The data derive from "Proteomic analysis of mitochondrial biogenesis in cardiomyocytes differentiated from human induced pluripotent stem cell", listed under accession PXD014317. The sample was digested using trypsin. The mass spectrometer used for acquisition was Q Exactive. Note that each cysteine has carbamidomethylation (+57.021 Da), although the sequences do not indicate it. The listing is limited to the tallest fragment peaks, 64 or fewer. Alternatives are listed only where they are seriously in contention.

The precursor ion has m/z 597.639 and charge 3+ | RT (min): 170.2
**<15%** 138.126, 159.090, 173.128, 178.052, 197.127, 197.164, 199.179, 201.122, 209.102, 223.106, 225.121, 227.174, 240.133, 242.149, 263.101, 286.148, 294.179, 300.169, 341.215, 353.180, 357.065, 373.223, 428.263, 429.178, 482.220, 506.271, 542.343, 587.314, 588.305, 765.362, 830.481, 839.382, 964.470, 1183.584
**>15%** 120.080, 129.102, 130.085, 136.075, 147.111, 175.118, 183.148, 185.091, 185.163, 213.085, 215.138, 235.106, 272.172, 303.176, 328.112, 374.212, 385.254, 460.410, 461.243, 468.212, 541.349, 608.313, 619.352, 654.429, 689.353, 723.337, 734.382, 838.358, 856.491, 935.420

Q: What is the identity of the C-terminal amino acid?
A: Arginine, i.e. R.

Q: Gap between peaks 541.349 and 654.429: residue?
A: The residue mass of leucine or isoleucine (L/I) is 113.084, which matches the gap of 113.080.

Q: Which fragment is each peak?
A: y1 = 175.12, y3 = 303.18, y4 = 374.21, y5 = 461.24, y6 = 608.31, y7 = 723.34, y8 = 838.36, y9 = 935.42, y9^2+ = 468.21, b3 = 428.26, b4 = 541.35, b5 = 654.43, b7 = 856.49, b10 = 1183.58, y3-NH3 = 286.15, int LS-CO = 173.13, int DP-CO = 185.09, int LL-CO = 199.18, int LS = 201.12, int DP = 213.09, int LL = 227.17, int FS = 235.11, int DF = 263.10, int WL-CO = 272.17, int WL = 300.17, int DPD = 328.11, imm F = 120.08, imm W = 159.09

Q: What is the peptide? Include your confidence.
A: KWLLLSDPDDFSAGAR [99%]

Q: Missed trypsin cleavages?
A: Cleavage was missed after K1, for a total of 1.

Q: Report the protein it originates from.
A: Dysferlin (DYSF, O75923, Homo sapiens), residues 319 to 334; the same sequence is also encoded elsewhere (other genes: 1).